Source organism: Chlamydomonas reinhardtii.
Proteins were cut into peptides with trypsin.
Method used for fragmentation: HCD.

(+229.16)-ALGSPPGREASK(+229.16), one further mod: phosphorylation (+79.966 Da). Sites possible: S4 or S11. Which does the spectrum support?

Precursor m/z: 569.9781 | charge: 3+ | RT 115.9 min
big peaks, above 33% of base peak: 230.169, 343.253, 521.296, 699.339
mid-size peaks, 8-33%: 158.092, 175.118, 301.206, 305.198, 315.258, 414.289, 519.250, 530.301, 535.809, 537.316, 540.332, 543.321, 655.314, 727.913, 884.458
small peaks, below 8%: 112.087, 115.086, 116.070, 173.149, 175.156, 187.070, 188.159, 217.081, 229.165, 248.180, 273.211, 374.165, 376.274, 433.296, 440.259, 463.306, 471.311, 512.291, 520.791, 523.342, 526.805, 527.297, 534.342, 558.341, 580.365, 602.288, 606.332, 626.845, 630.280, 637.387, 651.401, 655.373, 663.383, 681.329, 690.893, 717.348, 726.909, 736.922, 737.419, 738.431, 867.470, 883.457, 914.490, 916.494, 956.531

Modified at S4: (+229.16)-ALGS(+79.97)PPGREASK(+229.16). y3 at 534.342, y8++ at 535.809 and y4 at 663.383 can be matched with the modification on S4, but not with it on S11.

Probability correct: 0.99
Annotated peaks: 112.087: R-NH3 immonium; 230.169: intact tag; 273.211: a1; 301.206: b1; 376.274: y1; 414.289: b2; 463.306: y2; 471.311: b3; 526.805: y8-H2O++; 527.297: y8-NH3++; 534.342: y3; 535.809: y8++; 537.316: prec-H3PO4+++; 540.332: b4-H3PO4; 637.387: b5-H3PO4; 655.373: y11-H3PO4++; 663.383: y4; 717.348: b5-H2O; 956.531: y7-NH3